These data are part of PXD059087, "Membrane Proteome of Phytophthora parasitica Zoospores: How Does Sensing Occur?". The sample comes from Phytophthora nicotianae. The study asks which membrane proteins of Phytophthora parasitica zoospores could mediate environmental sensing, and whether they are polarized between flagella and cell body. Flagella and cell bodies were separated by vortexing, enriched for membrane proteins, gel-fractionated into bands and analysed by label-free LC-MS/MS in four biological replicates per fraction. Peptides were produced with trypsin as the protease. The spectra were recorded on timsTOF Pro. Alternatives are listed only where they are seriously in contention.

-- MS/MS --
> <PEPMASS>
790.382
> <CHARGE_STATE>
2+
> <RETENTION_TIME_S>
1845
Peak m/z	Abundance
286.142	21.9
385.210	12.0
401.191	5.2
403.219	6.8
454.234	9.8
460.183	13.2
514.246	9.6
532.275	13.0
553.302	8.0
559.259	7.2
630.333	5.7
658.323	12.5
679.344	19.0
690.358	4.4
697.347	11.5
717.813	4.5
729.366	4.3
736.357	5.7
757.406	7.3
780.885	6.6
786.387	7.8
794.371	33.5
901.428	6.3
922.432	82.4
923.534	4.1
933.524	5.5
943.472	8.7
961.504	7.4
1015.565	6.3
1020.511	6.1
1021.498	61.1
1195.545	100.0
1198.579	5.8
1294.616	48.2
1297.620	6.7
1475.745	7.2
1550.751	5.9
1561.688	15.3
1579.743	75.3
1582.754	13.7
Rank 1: GEVVC[Propionamide]VQDFEDIR (0.90)
Mods: propionamide on C5
Monoisotopic mass: 1578.7348 Da
Share of listed intensity explained: 73%
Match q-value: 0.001
Fragment ions:
| m/z | ion |
|---|---|
| 286.142 | b3 |
| 385.210 | b4 |
| 532.275 | y4 |
| 559.259 | b5 |
| 630.333 | a6 |
| 658.323 | b6 |
| 679.344 | y5 |
| 697.347 | y11++ |
| 786.387 | b7 |
| 794.371 | y6 |
| 922.432 | y7 |
| 1021.498 | y8 |
| 1195.545 | y9 |
| 1294.616 | y10 |
| 1579.743 | precursor |